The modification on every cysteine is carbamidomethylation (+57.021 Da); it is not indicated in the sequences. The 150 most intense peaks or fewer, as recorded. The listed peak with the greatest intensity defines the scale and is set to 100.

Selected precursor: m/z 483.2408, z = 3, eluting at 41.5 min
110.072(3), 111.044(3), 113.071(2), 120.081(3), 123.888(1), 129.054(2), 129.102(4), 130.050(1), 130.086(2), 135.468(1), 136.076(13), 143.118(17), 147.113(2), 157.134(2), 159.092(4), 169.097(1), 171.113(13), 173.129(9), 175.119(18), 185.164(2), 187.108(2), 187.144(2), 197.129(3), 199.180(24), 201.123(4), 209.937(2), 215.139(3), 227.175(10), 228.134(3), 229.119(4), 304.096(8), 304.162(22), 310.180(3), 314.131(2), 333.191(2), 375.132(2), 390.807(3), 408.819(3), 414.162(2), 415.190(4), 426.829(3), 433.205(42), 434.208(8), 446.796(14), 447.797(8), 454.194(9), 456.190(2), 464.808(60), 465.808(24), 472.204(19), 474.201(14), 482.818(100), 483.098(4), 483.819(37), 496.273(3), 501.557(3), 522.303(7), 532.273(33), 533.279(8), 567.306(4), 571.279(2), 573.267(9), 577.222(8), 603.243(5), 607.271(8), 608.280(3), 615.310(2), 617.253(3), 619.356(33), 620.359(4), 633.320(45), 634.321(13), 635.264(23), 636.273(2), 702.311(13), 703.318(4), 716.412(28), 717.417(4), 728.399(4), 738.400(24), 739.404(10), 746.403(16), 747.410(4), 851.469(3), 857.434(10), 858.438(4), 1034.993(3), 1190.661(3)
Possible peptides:
1) VAGMDVELTVEER 0.99
Formula: C60H102N16O23S
Calculated mass: 1446.7024 Da
Matched intensity: 38%
Cleavages seen: 10 of 12
Neutral mass: 1446.701 Da
Order not shown by the fragments: V1-A2, M4-D5
Annotation: a(2) = 143.118, b(2) = 171.113, internal-TV-CO = 173.129, y(1) = 175.119, internal-LT-CO = 187.144, internal-LT-H2O = 197.129, internal-TV = 201.123, internal-LT = 215.139, b(3) = 228.134, internal-VE = 229.119, internal-GMD = 304.096, y(2) = 304.162, internal-AGMD = 375.132, y(3)-H2O = 415.190, y(3) = 433.205, y(3) iso1 = 434.208, b(5)-H2O = 456.190, b(5) = 474.201, y(4) = 532.273, y(4) iso1 = 533.279, b(6) = 573.267, y(5)-H2O = 615.310, y(5) = 633.320, y(5) iso1 = 634.321, b(7) = 702.311, b(7) iso1 = 703.318, y(6)-H2O = 728.399, y(6) = 746.403, y(6) iso1 = 747.410, y(7)-H2O = 857.434, y(7)-H2O iso1 = 858.438

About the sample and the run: The sample material stems from Homo sapiens. Digestion protease: trypsin. Note that fragmentation was by HCD.